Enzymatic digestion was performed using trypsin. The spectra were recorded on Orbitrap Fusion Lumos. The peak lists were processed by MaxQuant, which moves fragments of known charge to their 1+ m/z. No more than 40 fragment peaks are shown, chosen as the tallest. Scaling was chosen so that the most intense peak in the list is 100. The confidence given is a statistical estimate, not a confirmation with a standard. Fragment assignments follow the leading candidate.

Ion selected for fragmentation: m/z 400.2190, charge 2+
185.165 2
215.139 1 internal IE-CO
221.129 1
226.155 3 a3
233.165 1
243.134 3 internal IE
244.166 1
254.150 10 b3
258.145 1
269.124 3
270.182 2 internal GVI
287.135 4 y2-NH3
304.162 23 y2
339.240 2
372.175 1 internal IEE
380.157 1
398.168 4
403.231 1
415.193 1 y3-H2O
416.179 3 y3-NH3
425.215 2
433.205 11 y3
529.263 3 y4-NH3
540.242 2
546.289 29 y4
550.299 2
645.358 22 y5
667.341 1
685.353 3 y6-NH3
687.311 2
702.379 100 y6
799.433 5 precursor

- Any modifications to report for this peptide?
  No, none.

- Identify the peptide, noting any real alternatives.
  PGVIEER
Reliability: 99%

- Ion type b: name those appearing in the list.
  b3.

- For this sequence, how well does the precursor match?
  With a calculated m/z of 400.2191, the error comes to -0.2 ppm.

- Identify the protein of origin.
  Nucleoporin NIC96 (NIC96, P34077), residues 601 to 607.

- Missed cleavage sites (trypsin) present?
  No missed sites.